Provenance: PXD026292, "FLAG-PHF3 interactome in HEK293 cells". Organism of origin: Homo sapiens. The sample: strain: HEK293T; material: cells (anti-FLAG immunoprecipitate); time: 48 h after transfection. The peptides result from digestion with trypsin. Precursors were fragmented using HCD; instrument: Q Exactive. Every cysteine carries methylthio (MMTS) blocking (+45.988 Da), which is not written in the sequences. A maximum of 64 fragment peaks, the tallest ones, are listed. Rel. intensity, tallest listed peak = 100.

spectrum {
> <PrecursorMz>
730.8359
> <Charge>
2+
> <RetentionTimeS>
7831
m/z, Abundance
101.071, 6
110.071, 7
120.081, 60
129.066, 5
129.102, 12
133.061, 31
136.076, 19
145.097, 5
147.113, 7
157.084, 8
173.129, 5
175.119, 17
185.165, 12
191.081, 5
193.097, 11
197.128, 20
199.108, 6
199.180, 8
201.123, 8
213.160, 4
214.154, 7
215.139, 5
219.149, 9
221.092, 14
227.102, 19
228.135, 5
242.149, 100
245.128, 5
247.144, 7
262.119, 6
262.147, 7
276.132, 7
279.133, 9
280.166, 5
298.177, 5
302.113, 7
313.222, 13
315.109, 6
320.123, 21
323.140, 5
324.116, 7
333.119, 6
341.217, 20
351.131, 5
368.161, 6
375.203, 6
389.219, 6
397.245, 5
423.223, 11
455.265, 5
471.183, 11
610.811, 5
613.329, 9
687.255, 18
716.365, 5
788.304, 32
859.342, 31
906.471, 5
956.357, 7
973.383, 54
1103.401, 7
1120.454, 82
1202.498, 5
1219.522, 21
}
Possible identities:
- GAIVFNATSEFCR	99%
Modifications: only the fixed ones | Elemental formula: C63H97N17O19S2 | Precursor mass error: -1.1 ppm | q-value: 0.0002 | Taxon: Homo sapiens | Measured neutral mass: 1459.657 Da | Residues the ladder does not order: G1-A2, S9-E10
Peaks accounted for: [(101.071, "a2"), (120.081, "Imm-F"), (129.066, "b2"), (175.119, "y1"), (185.165, "internal-IV-CO"), (213.160, "internal-IV"), (214.154, "a3"), (219.149, "internal-VF-CO"), (242.149, "b3"), (247.144, "internal-VF"), (262.119, "internal-FN"), (313.222, "a4"), (324.116, "y2"), (341.217, "b4"), (471.183, "y3"), (687.255, "y5"), (788.304, "y6"), (859.342, "y7"), (956.357, "y8-NH3"), (973.383, "y8"), (1120.454, "y9"), (1202.498, "y10-NH3"), (1219.522, "y10")]